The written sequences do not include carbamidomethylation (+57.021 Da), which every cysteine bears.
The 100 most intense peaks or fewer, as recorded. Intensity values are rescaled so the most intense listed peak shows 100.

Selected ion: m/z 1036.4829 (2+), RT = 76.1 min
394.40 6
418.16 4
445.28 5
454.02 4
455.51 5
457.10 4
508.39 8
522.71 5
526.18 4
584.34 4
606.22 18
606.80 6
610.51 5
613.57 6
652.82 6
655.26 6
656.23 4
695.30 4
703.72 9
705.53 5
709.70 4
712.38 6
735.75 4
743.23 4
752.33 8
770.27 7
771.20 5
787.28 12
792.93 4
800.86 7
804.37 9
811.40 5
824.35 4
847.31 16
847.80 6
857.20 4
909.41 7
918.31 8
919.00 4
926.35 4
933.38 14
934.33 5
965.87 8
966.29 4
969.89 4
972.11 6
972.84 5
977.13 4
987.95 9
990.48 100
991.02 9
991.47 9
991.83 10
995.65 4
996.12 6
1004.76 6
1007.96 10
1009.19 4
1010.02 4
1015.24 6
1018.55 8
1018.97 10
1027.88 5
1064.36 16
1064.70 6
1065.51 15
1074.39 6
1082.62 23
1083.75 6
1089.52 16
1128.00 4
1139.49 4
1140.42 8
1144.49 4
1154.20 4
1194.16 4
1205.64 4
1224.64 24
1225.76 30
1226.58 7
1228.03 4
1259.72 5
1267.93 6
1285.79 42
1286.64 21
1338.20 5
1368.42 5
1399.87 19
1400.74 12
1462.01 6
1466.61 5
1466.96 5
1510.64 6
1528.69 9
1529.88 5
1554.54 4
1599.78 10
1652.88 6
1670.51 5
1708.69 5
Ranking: {"SDGAAAAENPVVGPMVSTADGR": "99%"}
Elemental formula: C84H138N26O33S
Theoretical neutral mass: 2070.9640 Da
Cleavages seen: 9 of 21
Protein: Altered inheritance of mitochondria protein 24, mitochondrial (AB1Y20_005680, A0AB34J4T9)
Residues: 127-148
Fragment ions:
418.16 y4
445.28 a6
526.18 b7-H2O
606.22 y6
655.26 b8-H2O
770.27 b9-NH3
787.28 b9
933.38 y9
934.33 y9 M+1
990.48 y10
1082.62 b12
1083.75 b12 M+1
1089.52 y11
1139.49 b13
1285.79 y13
1286.64 y13 M+1
1399.87 y14
1400.74 y14 M+1
1466.61 b16
1510.64 y15-H2O
1528.69 y15
1529.88 y15 M+1
1599.78 y16
1652.88 y17-H2O
1708.69 b19-NH3

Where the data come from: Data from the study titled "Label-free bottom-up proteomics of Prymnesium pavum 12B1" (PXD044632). Source organism: Prymnesium parvum. The sample: strain: 12B1; material: lyophilized cell pellet; extract: tryptic peptides (urea/SDS lysate). Enzyme: trypsin. MS/MS on Orbitrap Fusion, fragmentation by CID. Fragment masses are of low resolution, good to about 0.5 m/z.